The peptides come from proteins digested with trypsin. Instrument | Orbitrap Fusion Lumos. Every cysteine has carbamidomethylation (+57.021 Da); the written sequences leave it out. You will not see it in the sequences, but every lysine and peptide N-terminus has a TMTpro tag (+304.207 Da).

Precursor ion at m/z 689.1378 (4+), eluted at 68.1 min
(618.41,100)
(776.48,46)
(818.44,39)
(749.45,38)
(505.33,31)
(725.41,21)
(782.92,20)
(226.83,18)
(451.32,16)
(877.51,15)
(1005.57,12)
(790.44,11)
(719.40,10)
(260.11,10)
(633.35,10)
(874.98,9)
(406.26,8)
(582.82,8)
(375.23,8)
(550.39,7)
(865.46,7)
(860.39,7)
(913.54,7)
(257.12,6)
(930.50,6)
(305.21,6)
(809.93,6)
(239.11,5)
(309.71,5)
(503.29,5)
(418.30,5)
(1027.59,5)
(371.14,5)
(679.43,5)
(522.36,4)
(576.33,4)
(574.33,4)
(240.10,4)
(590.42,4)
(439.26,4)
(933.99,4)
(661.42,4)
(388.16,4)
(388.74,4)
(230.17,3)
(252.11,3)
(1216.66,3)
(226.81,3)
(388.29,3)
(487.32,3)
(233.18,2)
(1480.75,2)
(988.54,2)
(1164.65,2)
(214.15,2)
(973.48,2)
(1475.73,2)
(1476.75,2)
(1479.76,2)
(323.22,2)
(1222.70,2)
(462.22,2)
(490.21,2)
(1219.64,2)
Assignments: 451.32 = y1 +K; 550.39 = y2 +V; 679.43 = y3 +E; 776.48 = y4 +P; 388.74 = y4++; 913.54 = y5 +H; 1027.59 = y6 +N; 1164.65 = y7 +H; 582.82 = y7++; 633.35 = y8++ +T; 725.41 = y10++ +AI; 782.92 = y11++ +N[+0.9840]; 818.44 = y12++ +A; 874.98 = y13++ +I; 406.26 = b1 +T; 505.33 = b2 +V; 618.41 = b3 +L; 749.45 = b4 +M; 877.51 = b5 +Q; 1005.57 = b6 +Q; 661.42 = y3-H2O; 809.93 = y12-NH3++; 930.50 = y14-NH3++; 487.32 = b2-H2O; 988.54 = b6-NH3; 590.42 = a3; 239.11 = TH internal; 252.11 = HN internal; 257.12 = QQ internal; 260.11 = MQ internal; 388.16 = MQQ internal; 490.21 = THNH internal; 305.21 = whole tag
Peptide: TVLMQQIAN[+0.9840]AITHNHPEVK [0.99]
Formula: C109[13C]14H203N29[15N]4O35S | Calculated monoisotopic mass: 2752.5191 Da | Precursor error: +1.1 ppm | Bond coverage: 17 of 18 | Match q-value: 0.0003 | Protein match: Transcription termination factor Rho (rho, Q6MRL2) | Location: 346-364 | Protein's organism: Bdellovibrio bacteriovorus | Measured neutral mass: 2752.522 Da | Residues the ladder does not order: A10-I11